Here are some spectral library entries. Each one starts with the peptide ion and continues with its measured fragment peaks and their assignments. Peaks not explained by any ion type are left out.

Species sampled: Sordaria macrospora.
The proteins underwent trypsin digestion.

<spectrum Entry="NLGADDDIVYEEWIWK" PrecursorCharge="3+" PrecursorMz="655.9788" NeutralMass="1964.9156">
<masses>200.139 201.124 333.192 1053.505 701.273 159.092 229.118 761.399 797.331 890.431 147.112 228.134 422.157 265.120 446.279 293.111 187.071 285.154</masses>
<heights>999 964 883 829 824 677 518 440 379 349 259 246 237 236 235 177 153 134</heights>
<assignment>"a2" "int(DI-CO)" "y2" "y7" "b7" "imm W" "int(DI)" "y5" "b8-NH3" "y6" "y1" "b2" "int(YEE)" "int(YE-CO)" "y3" "int(YE)" "int(AD)" "b3"</assignment>
</spectrum>
Conf.: very high, 99%